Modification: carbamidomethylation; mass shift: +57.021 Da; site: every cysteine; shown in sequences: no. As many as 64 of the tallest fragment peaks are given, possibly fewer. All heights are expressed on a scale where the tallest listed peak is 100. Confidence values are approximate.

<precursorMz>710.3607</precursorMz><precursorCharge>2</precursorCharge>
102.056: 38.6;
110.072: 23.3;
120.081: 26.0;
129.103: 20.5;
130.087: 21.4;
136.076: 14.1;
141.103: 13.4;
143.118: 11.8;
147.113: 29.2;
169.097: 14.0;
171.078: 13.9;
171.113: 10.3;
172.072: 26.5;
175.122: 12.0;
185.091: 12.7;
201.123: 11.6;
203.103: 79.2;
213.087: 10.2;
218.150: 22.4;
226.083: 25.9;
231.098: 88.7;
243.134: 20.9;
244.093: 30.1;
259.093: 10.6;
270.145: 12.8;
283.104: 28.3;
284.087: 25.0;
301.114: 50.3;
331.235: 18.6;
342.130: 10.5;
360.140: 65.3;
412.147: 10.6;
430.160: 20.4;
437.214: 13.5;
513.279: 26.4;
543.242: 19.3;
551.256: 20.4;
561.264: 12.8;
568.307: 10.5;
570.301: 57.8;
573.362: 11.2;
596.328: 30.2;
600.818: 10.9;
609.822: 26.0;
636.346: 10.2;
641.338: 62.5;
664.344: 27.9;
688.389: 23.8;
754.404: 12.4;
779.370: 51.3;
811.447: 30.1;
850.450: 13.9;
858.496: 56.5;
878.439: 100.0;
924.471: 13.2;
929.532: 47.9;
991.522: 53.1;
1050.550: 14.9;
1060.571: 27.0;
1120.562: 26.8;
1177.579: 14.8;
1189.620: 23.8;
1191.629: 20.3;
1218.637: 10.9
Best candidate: TEEMAGLDEIIAK, 90%
Elemental formula: C60H102N14O23S
Calculated mass: 1418.6963 Da
Precursor error: +7.4 ppm
Explained intensity: 35%
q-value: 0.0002
Precursor neutral mass: 1418.707 Da
Peak labels:
102.056: 38.6 "immonium E";
110.072: 23.3 "unassigned";
120.081: 26.0 "unassigned";
129.103: 20.5 "y1-H2O";
130.087: 21.4 "y1-NH3";
136.076: 14.1 "unassigned";
141.103: 13.4 "unassigned";
143.118: 11.8 "unassigned";
147.113: 29.2 "y1";
169.097: 14.0 "unassigned";
171.078: 13.9 "unassigned";
171.113: 10.3 "unassigned";
172.072: 26.5 "unassigned";
175.122: 12.0 "unassigned";
185.091: 12.7 "unassigned";
201.123: 11.6 "y2-NH3";
203.103: 79.2 "a2";
213.087: 10.2 "b2-H2O";
218.150: 22.4 "y2";
226.083: 25.9 "unassigned";
231.098: 88.7 "b2";
243.134: 20.9 "unassigned";
244.093: 30.1 "unassigned";
259.093: 10.6 "unassigned";
270.145: 12.8 "unassigned";
283.104: 28.3 "unassigned";
284.087: 25.0 "unassigned";
301.114: 50.3 "unassigned";
331.235: 18.6 "y3";
342.130: 10.5 "b3-H2O";
360.140: 65.3 "b3";
412.147: 10.6 "unassigned";
430.160: 20.4 "unassigned";
437.214: 13.5 "unassigned";
513.279: 26.4 "unassigned";
543.242: 19.3 "unassigned";
551.256: 20.4 "unassigned";
561.264: 12.8 "unassigned";
568.307: 10.5 "unassigned";
570.301: 57.8 "unassigned";
573.362: 11.2 "y5";
596.328: 30.2 "unassigned";
600.818: 10.9 "unassigned";
609.822: 26.0 "unassigned";
636.346: 10.2 "unassigned";
641.338: 62.5 "unassigned";
664.344: 27.9 "unassigned";
688.389: 23.8 "y6";
754.404: 12.4 "unassigned";
779.370: 51.3 "unassigned";
811.447: 30.1 "unassigned";
850.450: 13.9 "unassigned";
858.496: 56.5 "y8";
878.439: 100.0 "unassigned";
924.471: 13.2 "unassigned";
929.532: 47.9 "y9";
991.522: 53.1 "unassigned";
1050.550: 14.9 "unassigned";
1060.571: 27.0 "y10";
1120.562: 26.8 "unassigned";
1177.579: 14.8 "unassigned";
1189.620: 23.8 "y11";
1191.629: 20.3 "unassigned";
1218.637: 10.9 "unassigned"

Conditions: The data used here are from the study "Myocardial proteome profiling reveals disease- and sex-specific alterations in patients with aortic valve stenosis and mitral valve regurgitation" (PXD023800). The analysed material came from Homo sapiens. Conditions of this sample: run type: pooled QC; method: Q Exactive HF-X, label-free data-dependent acquisition, unfractionated. The proteins underwent trypsin digestion. Fragmented using HCD.